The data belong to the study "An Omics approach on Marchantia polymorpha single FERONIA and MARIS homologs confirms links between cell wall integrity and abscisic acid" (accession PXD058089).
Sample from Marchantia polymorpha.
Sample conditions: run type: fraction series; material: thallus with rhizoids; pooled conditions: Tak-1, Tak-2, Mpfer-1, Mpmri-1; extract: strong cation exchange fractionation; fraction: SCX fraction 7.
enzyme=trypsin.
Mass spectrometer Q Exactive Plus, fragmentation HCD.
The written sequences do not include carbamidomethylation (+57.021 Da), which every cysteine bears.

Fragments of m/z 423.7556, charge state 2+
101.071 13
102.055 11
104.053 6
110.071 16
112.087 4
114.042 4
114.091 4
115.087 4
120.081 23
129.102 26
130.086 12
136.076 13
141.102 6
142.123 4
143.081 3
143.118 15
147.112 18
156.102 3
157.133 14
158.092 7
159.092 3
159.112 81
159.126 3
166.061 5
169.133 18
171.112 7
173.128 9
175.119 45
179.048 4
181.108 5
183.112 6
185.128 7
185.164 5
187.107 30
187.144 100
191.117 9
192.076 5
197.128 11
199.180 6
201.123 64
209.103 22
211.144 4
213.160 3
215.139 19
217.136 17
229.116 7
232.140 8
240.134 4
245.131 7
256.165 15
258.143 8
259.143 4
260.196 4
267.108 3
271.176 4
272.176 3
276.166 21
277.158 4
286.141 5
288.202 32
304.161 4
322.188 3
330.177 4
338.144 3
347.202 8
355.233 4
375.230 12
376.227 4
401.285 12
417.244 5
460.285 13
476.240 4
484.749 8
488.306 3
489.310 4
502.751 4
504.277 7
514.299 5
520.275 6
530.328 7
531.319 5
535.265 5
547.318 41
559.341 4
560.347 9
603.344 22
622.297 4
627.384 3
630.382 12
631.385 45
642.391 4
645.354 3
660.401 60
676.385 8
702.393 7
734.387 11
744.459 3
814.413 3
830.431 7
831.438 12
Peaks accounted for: 112.087 is R-NH3 immonium, 158.092 is y1-NH3, 159.112 is a2, 175.119 is y1, 187.107 is b2, 259.143 is y2-NH3, 276.166 is y2, 322.188 is y6-NH3++, 330.177 is y3-NH3, 347.202 is y3, 460.285 is y4, 547.318 is y5, 642.391 is y6-H2O, 660.401 is y6
ID: SVLSIATR [0.99]
Mods: none
Error: -0.5 ppm
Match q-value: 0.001
Observed mass: 845.497 Da